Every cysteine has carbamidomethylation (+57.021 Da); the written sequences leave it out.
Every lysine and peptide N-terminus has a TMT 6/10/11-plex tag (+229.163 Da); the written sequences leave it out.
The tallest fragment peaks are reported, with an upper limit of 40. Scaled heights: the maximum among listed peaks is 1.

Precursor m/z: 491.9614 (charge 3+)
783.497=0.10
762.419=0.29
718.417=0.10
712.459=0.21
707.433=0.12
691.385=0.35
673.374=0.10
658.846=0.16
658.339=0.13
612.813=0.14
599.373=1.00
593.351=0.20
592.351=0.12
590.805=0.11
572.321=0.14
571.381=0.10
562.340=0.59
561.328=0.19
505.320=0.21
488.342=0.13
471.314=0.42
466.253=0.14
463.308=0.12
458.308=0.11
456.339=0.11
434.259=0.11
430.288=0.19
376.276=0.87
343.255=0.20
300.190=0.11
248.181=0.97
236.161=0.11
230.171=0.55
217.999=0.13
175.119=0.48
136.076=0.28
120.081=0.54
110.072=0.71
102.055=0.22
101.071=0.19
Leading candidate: IQQIAEGEK, confident, 99%
Chemical formula: C59[13C]8H114N14[15N]2O20
Theoretical neutral mass: 1472.8604 Da
Error: +1.3 ppm
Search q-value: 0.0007
Protein: Flotillin-2 (Flot2, Q9Z2S9)
Residues: 297-305
Neutral mass: 1472.862 Da
What each peak is: {"imm(Q)": 101.07, "imm(E)": 102.06, "cleaved tag": 230.17, "b1": 343.26, "y1": 376.28, "b2": 471.31, "y2": 505.32, "y3": 562.34, "a3": 571.38, "b3": 599.37, "y4-H2O": 673.37, "y4": 691.39, "b4": 712.46, "y5": 762.42, "b5": 783.50}

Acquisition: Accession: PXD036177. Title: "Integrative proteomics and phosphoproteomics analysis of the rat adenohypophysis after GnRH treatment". Organism of origin: Rattus norvegicus. Sample conditions: material: adenohypophysis; multiplexed conditions: negative control and GnRH (gonadorelin) treated. enzyme=trypsin. Tandem mass spectra were obtained on Q Exactive HF by means of HCD fragmentation.